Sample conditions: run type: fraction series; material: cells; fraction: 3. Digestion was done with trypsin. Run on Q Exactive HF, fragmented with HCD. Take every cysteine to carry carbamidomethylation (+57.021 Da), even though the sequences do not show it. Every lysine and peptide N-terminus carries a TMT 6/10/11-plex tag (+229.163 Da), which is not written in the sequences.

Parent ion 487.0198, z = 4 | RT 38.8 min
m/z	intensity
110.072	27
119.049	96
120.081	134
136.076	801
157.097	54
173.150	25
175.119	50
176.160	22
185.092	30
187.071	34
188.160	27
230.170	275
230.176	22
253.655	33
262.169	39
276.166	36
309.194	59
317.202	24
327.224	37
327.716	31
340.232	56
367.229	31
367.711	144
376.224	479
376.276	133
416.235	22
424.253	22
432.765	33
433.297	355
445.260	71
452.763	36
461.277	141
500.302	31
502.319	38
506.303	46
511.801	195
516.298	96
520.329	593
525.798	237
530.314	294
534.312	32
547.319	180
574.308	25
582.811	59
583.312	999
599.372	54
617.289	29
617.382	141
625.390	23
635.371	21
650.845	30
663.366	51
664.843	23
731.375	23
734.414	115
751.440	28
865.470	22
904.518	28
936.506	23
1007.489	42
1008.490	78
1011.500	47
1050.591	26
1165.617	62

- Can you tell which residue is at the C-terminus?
  The residue is lysine (K).

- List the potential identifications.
  1) HRLDLGEDYPSGK, 0.99

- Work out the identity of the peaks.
  110.072 → Imm-H
136.076 → Imm-Y
157.097 → int PS-CO
185.092 → int PS
187.071 → int GE
230.170 → whole tag
253.655 → b2-NH3++
262.169 → b2++
309.194 → y4++
367.229 → b1+
367.711 → b4-NH3++
376.224 → b4++
376.276 → y1+
424.253 → b5-NH3++
432.765 → b5++
433.297 → y2+
452.763 → b6-NH3++
461.277 → b6++
502.319 → y3-H2O+
506.303 → b2-NH3+
520.329 → y3+
525.798 → b7++
574.308 → b8-H2O++
583.312 → b8++
599.372 → y4-H2O+
617.382 → y4+
664.843 → b9++
734.414 → b4-NH3+
751.440 → b4+
904.518 → b6-NH3+
1007.489 → y7-NH3+
1050.591 → b7+
1165.617 → b8+

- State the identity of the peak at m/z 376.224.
  Ion b4++ is the peak at m/z 376.224: the first 4 residues (HRLD), charge 2+.